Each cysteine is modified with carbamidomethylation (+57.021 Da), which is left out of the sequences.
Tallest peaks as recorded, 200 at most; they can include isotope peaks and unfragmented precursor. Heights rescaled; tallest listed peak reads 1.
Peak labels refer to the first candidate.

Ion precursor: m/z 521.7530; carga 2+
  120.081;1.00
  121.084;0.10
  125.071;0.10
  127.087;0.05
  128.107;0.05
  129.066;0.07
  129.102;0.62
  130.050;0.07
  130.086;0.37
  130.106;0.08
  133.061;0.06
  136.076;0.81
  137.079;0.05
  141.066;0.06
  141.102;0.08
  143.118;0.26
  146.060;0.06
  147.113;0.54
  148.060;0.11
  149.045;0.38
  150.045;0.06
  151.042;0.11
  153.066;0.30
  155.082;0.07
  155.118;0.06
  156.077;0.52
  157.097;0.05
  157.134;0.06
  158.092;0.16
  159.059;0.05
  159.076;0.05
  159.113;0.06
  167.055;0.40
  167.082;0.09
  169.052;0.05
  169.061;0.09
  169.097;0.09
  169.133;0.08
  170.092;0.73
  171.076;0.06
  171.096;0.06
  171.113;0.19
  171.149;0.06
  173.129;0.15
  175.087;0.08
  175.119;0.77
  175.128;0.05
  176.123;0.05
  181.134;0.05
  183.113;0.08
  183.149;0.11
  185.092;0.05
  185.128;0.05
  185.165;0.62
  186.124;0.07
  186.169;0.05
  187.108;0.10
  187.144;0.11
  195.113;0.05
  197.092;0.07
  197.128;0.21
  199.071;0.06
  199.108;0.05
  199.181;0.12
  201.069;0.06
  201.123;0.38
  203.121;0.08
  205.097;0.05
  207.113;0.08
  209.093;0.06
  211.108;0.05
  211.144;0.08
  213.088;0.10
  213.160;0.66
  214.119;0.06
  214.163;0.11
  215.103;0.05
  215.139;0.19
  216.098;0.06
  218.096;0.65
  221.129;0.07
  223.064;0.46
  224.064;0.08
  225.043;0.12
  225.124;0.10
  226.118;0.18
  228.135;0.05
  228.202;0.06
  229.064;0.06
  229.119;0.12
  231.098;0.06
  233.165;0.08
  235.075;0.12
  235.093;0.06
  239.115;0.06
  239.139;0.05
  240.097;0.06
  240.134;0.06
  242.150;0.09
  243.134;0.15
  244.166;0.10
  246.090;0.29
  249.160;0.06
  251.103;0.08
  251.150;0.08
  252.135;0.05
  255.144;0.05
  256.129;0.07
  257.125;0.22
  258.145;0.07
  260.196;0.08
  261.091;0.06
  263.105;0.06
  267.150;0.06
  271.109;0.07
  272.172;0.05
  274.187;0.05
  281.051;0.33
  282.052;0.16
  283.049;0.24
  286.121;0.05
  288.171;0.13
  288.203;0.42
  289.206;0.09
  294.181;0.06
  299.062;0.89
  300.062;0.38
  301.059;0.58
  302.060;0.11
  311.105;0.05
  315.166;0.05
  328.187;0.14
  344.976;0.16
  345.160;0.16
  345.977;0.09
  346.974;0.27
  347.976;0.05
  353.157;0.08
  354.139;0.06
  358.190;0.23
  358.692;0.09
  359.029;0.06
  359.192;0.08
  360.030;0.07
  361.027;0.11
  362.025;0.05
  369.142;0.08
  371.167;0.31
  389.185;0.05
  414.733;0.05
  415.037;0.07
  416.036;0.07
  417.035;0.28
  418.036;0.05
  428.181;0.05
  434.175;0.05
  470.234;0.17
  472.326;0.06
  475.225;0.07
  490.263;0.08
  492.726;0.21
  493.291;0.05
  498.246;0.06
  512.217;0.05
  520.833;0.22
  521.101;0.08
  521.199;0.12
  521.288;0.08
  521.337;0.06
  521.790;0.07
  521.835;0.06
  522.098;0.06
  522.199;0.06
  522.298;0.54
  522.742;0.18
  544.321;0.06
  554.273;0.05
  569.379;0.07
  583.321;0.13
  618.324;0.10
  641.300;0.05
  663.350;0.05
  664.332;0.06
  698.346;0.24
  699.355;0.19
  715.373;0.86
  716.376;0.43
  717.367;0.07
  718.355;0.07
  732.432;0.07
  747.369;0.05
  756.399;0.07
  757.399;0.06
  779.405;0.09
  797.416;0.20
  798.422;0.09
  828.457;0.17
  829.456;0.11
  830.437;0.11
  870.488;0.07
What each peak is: 156.077 -> y1 +H, 257.125 -> y2 +T, 371.167 -> y3 +N, 470.234 -> y4 +V, 583.321 -> y5 +L, 698.346 -> y6 +D, 797.416 -> y7 +V, 246.090 -> b2 +NM, 345.160 -> b3 +V, 239.115 -> y2-H2O, 353.157 -> y3-H2O, 354.139 -> y3-NH3, 779.405 -> y7-H2O, 229.064 -> b2-NH3, 218.096 -> a2, 699.355 -> y6 iso1, 798.422 -> y7 iso1
Top hit: NMVDLVNTH 90%
Precursor mass error: +0.1 ppm; Bond coverage: 7 of 8; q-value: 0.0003; Taxon: Homo sapiens; Neutral mass: 1041.491 Da; Specificity: one end was not made by the enzyme; Stretches of unproven order: N1-M2

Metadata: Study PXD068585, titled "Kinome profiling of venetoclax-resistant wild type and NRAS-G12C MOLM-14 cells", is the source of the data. Biological source: Homo sapiens. The study asks how acute myeloid leukemia cells become resistant to venetoclax and gilteritinib, with RAS pathway stimulation as the suspected cause. Kinome profiling by multiplexed kinase inhibitor bead enrichment compared MOLM-14 cells with wild type or G12C-mutant NRAS, either treatment-naive or venetoclax resistant. Cell lysates (1 mg protein) enriched on multiplexed kinase inhibitor beads, eluted, reduced/alkylated, trypsin digested, C18 desalted; 120-min C18 nanoLC gradient, Orbitrap DDA (HCD, 20 dependent scans). Proteins were subjected to digestion with trypsin. Spectra from Q Exactive HF, fragmentation method HCD.